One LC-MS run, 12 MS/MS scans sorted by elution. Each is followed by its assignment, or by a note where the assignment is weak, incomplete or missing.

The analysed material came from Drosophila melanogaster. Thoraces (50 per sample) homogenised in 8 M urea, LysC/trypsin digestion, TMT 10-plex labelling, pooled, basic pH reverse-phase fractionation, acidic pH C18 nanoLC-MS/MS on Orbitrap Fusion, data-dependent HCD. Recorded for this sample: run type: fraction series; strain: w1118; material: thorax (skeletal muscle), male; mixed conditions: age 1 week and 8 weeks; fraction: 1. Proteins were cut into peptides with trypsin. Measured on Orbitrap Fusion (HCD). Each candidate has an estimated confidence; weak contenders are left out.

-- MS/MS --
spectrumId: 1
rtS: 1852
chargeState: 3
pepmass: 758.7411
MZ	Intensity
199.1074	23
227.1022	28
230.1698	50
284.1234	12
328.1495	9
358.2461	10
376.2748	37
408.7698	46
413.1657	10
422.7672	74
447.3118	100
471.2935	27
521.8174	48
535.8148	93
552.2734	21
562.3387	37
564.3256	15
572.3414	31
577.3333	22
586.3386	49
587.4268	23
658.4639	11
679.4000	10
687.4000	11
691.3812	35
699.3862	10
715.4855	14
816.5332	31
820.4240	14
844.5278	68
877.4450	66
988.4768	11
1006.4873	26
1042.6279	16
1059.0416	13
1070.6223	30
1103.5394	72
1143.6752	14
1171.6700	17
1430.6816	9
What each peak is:
376.2748	y1 +K(tmt)
447.3118	y2 +A
562.3387	y3 +D
691.3812	y4 +E
820.4240	y5 +E
877.4450	y6 +G
1006.4873	y7 +E
1103.5394	y8 +P
552.2734	y8^2
1430.6816	y11 +PET
587.4268	b1 +(tmt)-K(tmt)
658.4639	b2 +A
715.4855	b3 +G
358.2461	b3^2
844.5278	b4 +E
422.7672	b4^2
471.2935	b5^2 +P
1070.6223	b6 +E
535.8148	b6^2
1171.6700	b7 +T
586.3386	b7^2
699.3862	b9^2 +PE
988.4768	y7-H2O
577.3333	b7-H2O^2
816.5332	a4
1042.6279	a6
1143.6752	a7
199.1074	internal TP
227.1022	internal EP
284.1234	internal GEP
328.1495	internal PET
413.1657	internal GEPE
230.1698	cleaved tag
Top hit: (tmt)-K(tmt)AGEPETPEGEEDAK(tmt)
How sure: 99%
Alternative assignments: -
Theoretical neutral mass: 2273.1996 Da
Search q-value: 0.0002

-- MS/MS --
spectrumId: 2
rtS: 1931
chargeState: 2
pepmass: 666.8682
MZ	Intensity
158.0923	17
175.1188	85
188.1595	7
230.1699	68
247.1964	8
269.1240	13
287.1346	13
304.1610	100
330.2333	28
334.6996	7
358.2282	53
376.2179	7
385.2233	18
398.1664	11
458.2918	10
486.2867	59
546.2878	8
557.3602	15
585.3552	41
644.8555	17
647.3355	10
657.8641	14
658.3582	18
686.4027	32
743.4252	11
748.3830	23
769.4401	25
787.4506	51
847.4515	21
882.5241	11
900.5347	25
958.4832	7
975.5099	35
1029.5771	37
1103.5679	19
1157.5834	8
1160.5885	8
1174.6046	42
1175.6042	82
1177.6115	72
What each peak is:
175.1188	y1 +R
304.1610	y2 +E
546.2878	y4 +LE
647.3355	y5 +T
748.3830	y6 +T
847.4515	y7 +V
975.5099	y8 +Q
358.2282	b1 +(tmt)-Q
486.2867	b2 +Q
585.3552	b3 +V
686.4027	b4 +T
787.4506	b5 +T
900.5347	b6 +L
1029.5771	b7 +E
158.0923	y1-NH3
287.1346	y2-NH3
958.4832	y8-NH3
769.4401	b5-H2O
882.5241	b6-H2O
330.2333	a1
458.2918	a2
557.3602	a3
657.8641	precursor-H2O^2
658.3582	precursor-NH3^2
230.1699	cleaved tag
Top hit: (tmt)-QQVTTLEER
How sure: 99%
Alternative assignments: -
Theoretical neutral mass: 1331.7248 Da
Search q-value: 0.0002

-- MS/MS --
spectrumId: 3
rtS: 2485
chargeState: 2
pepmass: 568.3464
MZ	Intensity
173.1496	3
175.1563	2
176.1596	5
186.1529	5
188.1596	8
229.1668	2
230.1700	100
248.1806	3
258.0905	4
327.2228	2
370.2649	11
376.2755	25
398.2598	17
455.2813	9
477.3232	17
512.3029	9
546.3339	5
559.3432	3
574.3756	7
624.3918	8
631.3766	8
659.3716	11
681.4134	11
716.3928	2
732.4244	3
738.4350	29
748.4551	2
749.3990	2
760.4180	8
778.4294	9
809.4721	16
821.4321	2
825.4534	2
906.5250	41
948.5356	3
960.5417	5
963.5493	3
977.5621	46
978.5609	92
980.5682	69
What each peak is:
376.2755	y1 +K(tmt)
624.3918	y3 +TF
681.4134	y4 +G
809.4721	y6 +GA
327.2228	b1 +(tmt)-P
455.2813	b3 +GA
512.3029	b4 +G
760.4180	b6 +TF
732.4244	a6
559.3432	precursor-H2O^2
230.1700	cleaved tag
Top hit: (tmt)-PGAGTFK(tmt)
How sure: 30%
Alternative assignments: (tmt)-PAGGTFK(tmt) (confidence 25%); (tmt)-PGAGFTK(tmt) (confidence 25%)
Two adjacent residues could be the other way round.

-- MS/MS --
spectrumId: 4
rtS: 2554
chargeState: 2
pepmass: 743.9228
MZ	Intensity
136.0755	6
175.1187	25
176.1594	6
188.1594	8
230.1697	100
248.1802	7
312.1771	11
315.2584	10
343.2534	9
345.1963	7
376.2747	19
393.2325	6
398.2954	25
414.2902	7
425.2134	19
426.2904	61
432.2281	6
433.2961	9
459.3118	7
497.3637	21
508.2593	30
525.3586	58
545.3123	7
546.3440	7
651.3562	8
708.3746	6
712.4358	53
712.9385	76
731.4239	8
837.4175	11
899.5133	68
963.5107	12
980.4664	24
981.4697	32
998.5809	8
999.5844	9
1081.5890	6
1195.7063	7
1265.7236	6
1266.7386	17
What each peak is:
376.2747	y1 +K(tmt)
433.2961	y2 +G
343.2534	b1 +(tmt)-I
414.2902	b2 +A
315.2584	a1
136.0755	imm(Y)
230.1697	cleaved tag
Top hit: (tmt)-IATTM(ox)YGAGK(tmt)
How sure: 90%
Alternative assignments: -
Theoretical neutral mass: 1485.8267 Da
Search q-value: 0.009

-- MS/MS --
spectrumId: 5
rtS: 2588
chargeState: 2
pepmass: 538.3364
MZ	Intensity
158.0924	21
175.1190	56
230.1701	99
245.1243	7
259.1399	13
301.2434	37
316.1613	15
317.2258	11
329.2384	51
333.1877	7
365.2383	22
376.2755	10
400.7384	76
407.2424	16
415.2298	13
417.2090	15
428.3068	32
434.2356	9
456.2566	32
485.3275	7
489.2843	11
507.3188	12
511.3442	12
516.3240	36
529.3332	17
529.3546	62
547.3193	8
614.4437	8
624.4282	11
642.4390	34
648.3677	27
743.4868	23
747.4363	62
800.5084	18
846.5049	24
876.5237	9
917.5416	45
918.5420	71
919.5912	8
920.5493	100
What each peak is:
175.1190	y1 +R
333.1877	y3 +GT
434.2356	y4 +T
547.3193	y5 +I
648.3677	y6 +T
747.4363	y7 +V
329.2384	b1 +(tmt)-V
428.3068	b2 +V
529.3546	b3 +T
642.4390	b4 +I
743.4868	b5 +T
800.5084	b6 +G
158.0924	y1-NH3
259.1399	y2-NH3
316.1613	y3-NH3
417.2090	y4-NH3
511.3442	b3-H2O
624.4282	b4-H2O
301.2434	a1
614.4437	a4
529.3332	precursor-H2O^2
230.1701	cleaved tag
Top hit: (tmt)-VVTITGTR
How sure: 99%
Alternative assignments: -
Theoretical neutral mass: 1074.6600 Da
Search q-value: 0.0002
From protein: Large ribosomal subunit protein uL6 (RpL9, P50882)
Taxon: Drosophila melanogaster

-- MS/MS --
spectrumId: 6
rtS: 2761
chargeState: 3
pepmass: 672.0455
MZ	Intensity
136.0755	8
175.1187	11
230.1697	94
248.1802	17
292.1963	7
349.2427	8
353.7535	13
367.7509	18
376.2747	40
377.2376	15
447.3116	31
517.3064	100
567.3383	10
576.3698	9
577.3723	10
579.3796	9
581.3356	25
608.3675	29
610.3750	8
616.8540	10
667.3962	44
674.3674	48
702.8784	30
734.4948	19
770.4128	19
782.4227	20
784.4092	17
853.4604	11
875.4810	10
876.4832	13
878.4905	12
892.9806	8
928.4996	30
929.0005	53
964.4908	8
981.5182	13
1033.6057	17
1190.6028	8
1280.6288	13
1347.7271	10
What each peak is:
376.2747	y1 +K(tmt)
447.3116	y2 +A
610.3750	y3 +Y
667.3962	y4 +G
782.4227	y5 +D
853.4604	y6 +A
981.5182	y7 +Q
1280.6288	y10 +PSD
377.2376	b1 +(tmt)-F
734.4948	b2 +K(tmt)
367.7509	b2^2
1033.6057	b5 +PSD
517.3064	b5^2
581.3356	b6^2 +Q
616.8540	b7^2 +A
1347.7271	b8 +D
674.3674	b8^2
702.8784	b9^2 +G
784.4092	b10^2 +Y
964.4908	y7-NH3
349.2427	a1
136.0755	imm(Y)
230.1697	cleaved tag
Top hit: (tmt)-FK(tmt)PSDQADGYAK(tmt)
How sure: 99%
Alternative assignments: -
Theoretical neutral mass: 2013.1140 Da
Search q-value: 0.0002
From protein: Stretchin-Mlck, isoform U (Strn-Mlck, A0A0B4KG35)
Taxon: Drosophila melanogaster

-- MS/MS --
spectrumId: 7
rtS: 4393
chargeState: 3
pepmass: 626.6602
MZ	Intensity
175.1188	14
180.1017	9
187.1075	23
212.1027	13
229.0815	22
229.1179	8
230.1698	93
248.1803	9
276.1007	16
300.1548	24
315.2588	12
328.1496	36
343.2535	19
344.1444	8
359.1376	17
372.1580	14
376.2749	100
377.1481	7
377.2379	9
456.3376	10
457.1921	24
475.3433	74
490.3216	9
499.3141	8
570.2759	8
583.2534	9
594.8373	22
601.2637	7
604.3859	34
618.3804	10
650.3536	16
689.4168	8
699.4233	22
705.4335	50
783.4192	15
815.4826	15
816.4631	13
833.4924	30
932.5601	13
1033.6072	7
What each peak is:
376.2749	y1 +K(tmt)
475.3433	y2 +V
604.3859	y3 +E
705.4335	y4 +T
833.4924	y5 +Q
932.5601	y6 +V
1033.6072	y7 +T
229.0815	b2 +(ac)-AD
328.1496	b3 +V
457.1921	b4 +E
570.2759	b5 +I
815.4826	y5-H2O
816.4631	y5-NH3
300.1548	a3
229.1179	internal VE
276.1007	internal M(ox)Q
344.1444	internal DVE
359.1376	internal M(ox)QT-H2O
377.1481	internal M(ox)QT
230.1698	cleaved tag
Top hit: (ac)-ADVEIM(ox)QTVQTEVK(tmt)
How sure: 99%
Alternative assignments: -
Theoretical neutral mass: 1876.9655 Da
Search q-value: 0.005
From protein: FI02842p (Lmpt, Q9VVB7)
Taxon: Drosophila melanogaster

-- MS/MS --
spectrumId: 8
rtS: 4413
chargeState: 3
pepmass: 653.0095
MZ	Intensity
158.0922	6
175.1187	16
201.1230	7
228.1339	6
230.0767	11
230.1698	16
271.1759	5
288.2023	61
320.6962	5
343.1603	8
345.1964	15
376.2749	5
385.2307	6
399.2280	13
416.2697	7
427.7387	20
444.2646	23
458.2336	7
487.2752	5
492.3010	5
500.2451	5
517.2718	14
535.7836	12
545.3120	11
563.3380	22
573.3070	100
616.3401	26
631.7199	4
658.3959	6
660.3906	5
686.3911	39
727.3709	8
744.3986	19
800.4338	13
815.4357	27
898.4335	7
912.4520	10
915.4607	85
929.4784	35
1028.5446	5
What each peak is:
175.1187	y1 +R
288.2023	y2 +L
517.2718	y4 +ND
616.3401	y5 +V
744.3986	y6 +Q
815.4357	y7 +A
929.4784	y8 +N
345.1964	b1 +(tmt)-D
444.2646	b2 +V
573.3070	b3 +E
686.3911	b4 +I
800.4338	b5 +N
915.4607	b6 +D
1028.5446	b7 +L
158.0922	y1-NH3
271.1759	y2-NH3
500.2451	y4-NH3
727.3709	y6-NH3
912.4520	y8-NH3
898.4335	b6-NH3
416.2697	a2
545.3120	a3
658.3959	a4
228.1339	internal IN
230.0767	internal ND
343.1603	internal IND
230.1698	cleaved tag
Top hit: (tmt)-DVEINDLNAQVNDLR
How sure: 99%
Alternative assignments: -
Theoretical neutral mass: 1956.0115 Da
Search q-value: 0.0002

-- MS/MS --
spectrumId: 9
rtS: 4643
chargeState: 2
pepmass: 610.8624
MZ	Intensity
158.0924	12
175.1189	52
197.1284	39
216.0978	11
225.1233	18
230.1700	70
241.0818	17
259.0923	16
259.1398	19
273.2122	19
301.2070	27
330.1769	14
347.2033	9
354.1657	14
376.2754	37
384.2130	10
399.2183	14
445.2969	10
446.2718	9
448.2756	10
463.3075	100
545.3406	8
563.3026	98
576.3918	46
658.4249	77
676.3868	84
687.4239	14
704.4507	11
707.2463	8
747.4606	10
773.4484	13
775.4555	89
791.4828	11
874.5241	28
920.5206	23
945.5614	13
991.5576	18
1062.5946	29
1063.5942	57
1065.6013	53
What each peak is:
175.1189	y1 +R
347.2033	y3 +AT
446.2718	y4 +V
545.3406	y5 +V
658.4249	y6 +L
773.4484	y7 +D
920.5206	y8 +F
301.2070	b1 +(tmt)-A
448.2756	b2 +F
563.3026	b3 +D
676.3868	b4 +L
775.4555	b5 +V
874.5241	b6 +V
945.5614	b7 +A
158.0924	y1-NH3
259.1398	y2-NH3
330.1769	y3-NH3
273.2122	a1
747.4606	a5
230.1700	cleaved tag
Top hit: (tmt)-AFDLVVATR
How sure: 99%
Alternative assignments: -
Theoretical neutral mass: 1219.7128 Da
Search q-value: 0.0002
From protein: Phospholipase A2 activating protein homolog (Plap, Q9GUB1)
Taxon: Drosophila melanogaster

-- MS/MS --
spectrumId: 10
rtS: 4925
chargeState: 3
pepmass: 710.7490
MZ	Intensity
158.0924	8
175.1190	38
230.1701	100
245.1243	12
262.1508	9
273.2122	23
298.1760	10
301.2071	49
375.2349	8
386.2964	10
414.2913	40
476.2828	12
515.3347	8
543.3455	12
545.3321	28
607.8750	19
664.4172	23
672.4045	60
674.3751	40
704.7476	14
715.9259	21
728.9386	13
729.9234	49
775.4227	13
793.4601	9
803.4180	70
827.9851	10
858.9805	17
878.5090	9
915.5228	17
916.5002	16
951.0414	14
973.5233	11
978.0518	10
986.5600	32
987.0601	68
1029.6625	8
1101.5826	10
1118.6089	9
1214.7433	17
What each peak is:
175.1190	y1 +R
262.1508	y2 +S
375.2349	y3 +L
476.2828	y4 +T
672.4045	y6 +PV
1029.6625	y7 +K(tmt)
515.3347	y7^2
1214.7433	y9 +GQ
607.8750	y9^2
664.4172	y10^2 +I
728.9386	y11^2 +E
793.4601	y12^2 +E
858.9805	y13^2 +M
915.5228	y14^2 +L
301.2071	b1 +(tmt)-A
414.2913	b2 +L
545.3321	b3 +M
674.3751	b4 +E
803.4180	b5 +E
916.5002	b6 +I
973.5233	b7 +G
1101.5826	b8 +Q
729.9234	b9^2 +K(tmt)
827.9851	b11^2 +PV
878.5090	b12^2 +T
158.0924	y1-NH3
245.1243	y2-NH3
273.2122	a1
386.2964	a2
775.4227	a5
704.7476	precursor-H2O^3
298.1760	internal PVT
543.3455	internal GQK(tmt)
230.1701	cleaved tag
Top hit: (tmt)-ALMEEIGQK(tmt)PVTLSR
How sure: 99%
Alternative assignments: -
Theoretical neutral mass: 2129.2284 Da
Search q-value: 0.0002
From protein: L-gulonate 3-dehydrogenase (Had1, Q9VXI1)
Taxon: Drosophila melanogaster

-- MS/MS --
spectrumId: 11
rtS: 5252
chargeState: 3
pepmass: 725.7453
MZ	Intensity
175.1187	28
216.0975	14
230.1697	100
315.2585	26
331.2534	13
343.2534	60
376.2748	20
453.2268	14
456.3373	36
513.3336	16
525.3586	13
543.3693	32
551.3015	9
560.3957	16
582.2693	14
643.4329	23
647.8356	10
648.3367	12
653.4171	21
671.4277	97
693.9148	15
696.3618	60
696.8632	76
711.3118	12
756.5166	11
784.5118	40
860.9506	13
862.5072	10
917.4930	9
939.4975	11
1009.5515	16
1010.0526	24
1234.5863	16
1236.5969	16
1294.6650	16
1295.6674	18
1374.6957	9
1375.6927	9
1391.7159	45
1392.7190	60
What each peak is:
175.1187	y1 +R
453.2268	y3 +MF
582.2693	y4 +E
711.3118	y5 +E
1294.6650	y8 +PK(tmt)E
647.8356	y8^2
1391.7159	y9 +P
696.3618	y9^2
343.2534	b1 +(tmt)-L
456.3373	b2 +I
543.3693	b3 +S
671.4277	b4 +Q
784.5118	b5 +I
1374.6957	y9-NH3
525.3586	b3-H2O
653.4171	b4-H2O
315.2585	a1
643.4329	a4
756.5166	a5
216.0975	internal SQ
939.4975	internal PPK(tmt)EEE
230.1697	cleaved tag
648.3367	y8^2+i
696.8632	y9^2+i
1295.6674	y8+i
1375.6927	y9-NH3+i
1392.7190	y9+i
Top hit: (tmt)-LISQIPPK(tmt)EEEMFR
How sure: 99%
Alternative assignments: -
Theoretical neutral mass: 2174.2175 Da
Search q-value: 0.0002
From protein: Proline dehydrogenase 1, mitochondrial (slgA, Q04499)
Taxon: Drosophila melanogaster

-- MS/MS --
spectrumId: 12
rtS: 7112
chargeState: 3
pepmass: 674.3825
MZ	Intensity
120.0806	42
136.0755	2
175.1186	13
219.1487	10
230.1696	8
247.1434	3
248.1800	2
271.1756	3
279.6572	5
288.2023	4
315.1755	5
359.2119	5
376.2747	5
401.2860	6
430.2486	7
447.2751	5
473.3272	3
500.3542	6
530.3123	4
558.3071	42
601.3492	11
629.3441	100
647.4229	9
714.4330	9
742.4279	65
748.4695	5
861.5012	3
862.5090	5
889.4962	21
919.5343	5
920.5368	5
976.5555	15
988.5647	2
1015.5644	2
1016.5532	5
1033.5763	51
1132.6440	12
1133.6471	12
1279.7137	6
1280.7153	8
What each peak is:
175.1186	y1 +R
288.2023	y2 +L
401.2860	y3 +L
500.3542	y4 +V
647.4229	y5 +F
748.4695	y6 +T
862.5090	y7 +N
919.5343	y8 +G
976.5555	y9 +G
1033.5763	y10 +G
1132.6440	y11 +V
1279.7137	y12 +F
359.2119	b1 +(tmt)-E
430.2486	b2 +A
558.3071	b3 +Q
629.3441	b4 +A
742.4279	b5 +I
889.4962	b6 +F
988.5647	b7 +V
271.1756	y2-NH3
1015.5644	y10-H2O
1016.5532	y10-NH3
530.3123	a3
601.3492	a4
714.4330	a5
861.5012	a6
219.1487	internal FV-CO
247.1434	internal FV
120.0806	imm(F)
230.1696	cleaved tag
920.5368	y8+i
1133.6471	y11+i
1280.7153	y12+i
Top hit: (tmt)-EAQAIFVGGGNTFVLLR
How sure: 99%
Alternative assignments: -
Theoretical neutral mass: 2020.1309 Da
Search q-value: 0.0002
From protein: Probable alpha-aspartyl dipeptidase (CG2200, Q9VYH3)
Taxon: Drosophila melanogaster